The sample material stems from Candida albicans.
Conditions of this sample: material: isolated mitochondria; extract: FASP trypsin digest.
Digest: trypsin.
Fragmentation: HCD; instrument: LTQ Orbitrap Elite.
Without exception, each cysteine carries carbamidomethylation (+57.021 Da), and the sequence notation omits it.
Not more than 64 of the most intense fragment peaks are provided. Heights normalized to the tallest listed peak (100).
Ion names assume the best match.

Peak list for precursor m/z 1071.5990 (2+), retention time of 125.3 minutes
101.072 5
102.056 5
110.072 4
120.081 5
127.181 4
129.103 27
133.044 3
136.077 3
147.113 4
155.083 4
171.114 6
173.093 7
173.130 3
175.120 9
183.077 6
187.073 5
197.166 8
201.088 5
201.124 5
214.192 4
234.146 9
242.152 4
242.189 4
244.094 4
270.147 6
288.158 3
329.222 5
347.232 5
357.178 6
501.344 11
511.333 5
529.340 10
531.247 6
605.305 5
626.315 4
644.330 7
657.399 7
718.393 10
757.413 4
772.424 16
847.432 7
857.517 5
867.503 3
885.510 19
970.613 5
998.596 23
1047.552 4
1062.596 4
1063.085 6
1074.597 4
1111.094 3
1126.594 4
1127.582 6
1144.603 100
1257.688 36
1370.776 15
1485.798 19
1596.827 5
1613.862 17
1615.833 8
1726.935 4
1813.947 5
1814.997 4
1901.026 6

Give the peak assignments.
- imm. Q, 101.072
- imm. E, 102.056
- internal IS-CO, 173.130
- y1, 175.120
- internal IS, 201.124
- a2, 214.192
- internal IQ, 242.152
- b2, 242.189
- internal QD, 244.094
- internal ISS-H2O, 270.147
- internal ISS, 288.158
- b3, 329.222
- internal IQD, 357.178
- a5, 501.344
- b5-H2O, 511.333
- b5, 529.340
- y5, 605.305
- b6, 657.399
- y6, 718.393
- b7, 772.424
- y7, 847.432
- a8, 857.517
- b8-H2O, 867.503
- b8, 885.510
- b9, 998.596
- y9, 1047.552
- p-H2O++, 1062.596
- p-NH3++, 1063.085
- y10-H2O, 1126.594
- y10-NH3, 1127.582
- y10, 1144.603
- y11, 1257.688
- y12, 1370.776
- y13, 1485.798
- y14-NH3, 1596.827
- y14, 1613.862
- y15, 1726.935
- y17, 1901.026

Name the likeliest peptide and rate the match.
KISSIQDILPSLELSNQTR (confidence 0.99)